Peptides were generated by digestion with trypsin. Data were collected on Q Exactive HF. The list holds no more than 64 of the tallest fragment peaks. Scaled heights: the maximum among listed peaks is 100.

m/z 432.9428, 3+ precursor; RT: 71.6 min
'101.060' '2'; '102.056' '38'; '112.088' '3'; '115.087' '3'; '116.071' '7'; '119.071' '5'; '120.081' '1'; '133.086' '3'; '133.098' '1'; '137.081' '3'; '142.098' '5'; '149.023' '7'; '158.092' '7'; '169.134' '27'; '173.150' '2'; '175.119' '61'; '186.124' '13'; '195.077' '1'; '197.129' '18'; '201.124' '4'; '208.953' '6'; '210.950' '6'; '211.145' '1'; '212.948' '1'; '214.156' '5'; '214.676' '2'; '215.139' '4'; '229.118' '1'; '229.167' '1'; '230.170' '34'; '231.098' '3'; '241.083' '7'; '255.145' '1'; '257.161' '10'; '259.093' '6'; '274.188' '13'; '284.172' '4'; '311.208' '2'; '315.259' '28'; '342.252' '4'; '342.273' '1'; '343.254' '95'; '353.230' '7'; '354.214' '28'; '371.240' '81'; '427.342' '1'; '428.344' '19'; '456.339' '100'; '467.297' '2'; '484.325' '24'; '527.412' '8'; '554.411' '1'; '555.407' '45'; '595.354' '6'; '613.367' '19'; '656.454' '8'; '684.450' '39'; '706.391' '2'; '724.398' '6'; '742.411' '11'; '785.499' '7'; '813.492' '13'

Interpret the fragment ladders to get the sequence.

Precursor neutral mass is 1295.807 Da (m/z 432.9428, charge state 3+).

y series, C-terminal residue first, counted from water plus a proton (19.018):
y1 175.119: +156.101 = R
y2 274.188: +99.069 = V
y3 371.240: +97.052 = P
y4 484.325: +113.085 = L/I
y5 613.367: +129.042 = E
y6 742.411: +129.044 = E
MH+ exceeds the last y ion by 554.40, corresponding to a gap of unknown composition

b ladder (N-terminus first), start = proton (1.007):
b1 343.254: +342.247 = L/I with the terminal +229.16
b2 456.339: +113.085 = L/I
b3 555.407: +99.068 = V
b4 684.450: +129.043 = E
b5 813.492: +129.042 = E

The peptide assignment is [TMT6plex]-LIVEELPVR, for which the calculated mass is 1295.802 Da. Telling L from I takes more than these masses.

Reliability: 99%
Assigned peaks: 102.056: immonium E, 112.088: immonium R-NH3, 158.092: y1-NH3, 169.134: int. PV-CO, 175.119: y1, 186.124: y3²⁺, 197.129: int. PV, 201.124: int. VE-CO, 211.145: int. LP, 229.118: int. VE, 230.170: cleaved tag, 231.098: int. EE-CO, 241.083: int. EE-H2O, 257.161: y2-NH3, 259.093: int. EE, 274.188: y2, 315.259: a1, 343.254: b1, 353.230: y3-H2O, 354.214: y3-NH3, 371.240: y3, 428.344: a2, 456.339: b2, 467.297: y4-NH3, 484.325: y4, 527.412: a3, 555.407: b3, 595.354: y5-H2O, 613.367: y5, 656.454: a4, 684.450: b4, 724.398: y6-H2O, 742.411: y6, 785.499: a5, 813.492: b5